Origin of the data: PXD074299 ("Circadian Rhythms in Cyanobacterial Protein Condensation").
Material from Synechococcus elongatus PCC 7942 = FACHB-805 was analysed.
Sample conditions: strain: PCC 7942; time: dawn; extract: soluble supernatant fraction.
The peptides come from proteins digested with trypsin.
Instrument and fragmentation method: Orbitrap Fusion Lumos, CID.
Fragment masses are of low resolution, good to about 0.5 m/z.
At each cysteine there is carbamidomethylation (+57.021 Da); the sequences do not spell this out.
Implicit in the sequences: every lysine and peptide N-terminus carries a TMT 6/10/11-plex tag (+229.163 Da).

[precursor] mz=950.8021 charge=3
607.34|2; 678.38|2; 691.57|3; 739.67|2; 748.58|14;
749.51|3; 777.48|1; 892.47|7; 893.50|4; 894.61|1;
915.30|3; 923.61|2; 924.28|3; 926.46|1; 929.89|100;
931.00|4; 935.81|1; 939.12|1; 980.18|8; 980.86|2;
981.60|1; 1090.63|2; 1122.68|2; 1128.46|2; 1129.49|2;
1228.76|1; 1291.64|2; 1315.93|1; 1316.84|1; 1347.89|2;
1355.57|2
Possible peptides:
1) TYLAVDGGM[+15.9949]SDNPRPITYQSTYR 90%
Calculated mass: 2849.3857 Da | Error: -0.4 ppm | Bonds covered: 7 of 22 | Protein match: Diaminopimelate decarboxylase (lysA, Q31RM5) | Taxon: Synechococcus elongatus | Measured neutral mass: 2849.384 Da | Residues the ladder does not order: T1-L3, G7-D11, P13-R14, P15-R23
Annotation: 607.34 b3 | 678.38 b4 | 691.57 y11++ | 748.58 y12++ | 777.48 b5 | 892.47 b6 | 893.50 b6 M+1 | 980.18 y17++ | 1122.68 y20++ | 1128.46 y9 | 1355.57 b11